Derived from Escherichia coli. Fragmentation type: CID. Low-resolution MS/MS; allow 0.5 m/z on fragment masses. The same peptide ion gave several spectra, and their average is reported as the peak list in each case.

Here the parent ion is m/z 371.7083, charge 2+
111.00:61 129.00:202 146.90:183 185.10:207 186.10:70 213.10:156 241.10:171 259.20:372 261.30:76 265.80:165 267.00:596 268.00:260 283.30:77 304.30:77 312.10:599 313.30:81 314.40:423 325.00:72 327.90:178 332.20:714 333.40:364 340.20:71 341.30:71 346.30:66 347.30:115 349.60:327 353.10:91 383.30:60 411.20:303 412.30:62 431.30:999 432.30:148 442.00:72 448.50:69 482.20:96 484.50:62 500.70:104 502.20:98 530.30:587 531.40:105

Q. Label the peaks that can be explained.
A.
- y3+, 332.20
- y4+, 431.30
- y5+, 530.30
- y5++, 265.80
- y6++, 314.40
- b2+, 213.10
- b3+, 312.10
- b4+, 411.20
- b5+, 482.20
- y1-H2O+, 129.00
- a2+, 185.10
- a4+, 383.30
- b4+ isotope, 412.30
- y4+ isotope, 432.30
- y5+ isotope, 531.40

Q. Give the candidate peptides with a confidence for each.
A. DPVVANK
Confidence: 99%

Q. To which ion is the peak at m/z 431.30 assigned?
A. The peak at m/z 431.30 is the ion y4+, which here means the last 4 residues (VANK), charge 1+.

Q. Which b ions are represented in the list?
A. b2, b3, b4 and b5.

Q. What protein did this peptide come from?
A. Glycogen phosphorylase (glgP, P0AC86), residues 32 to 38.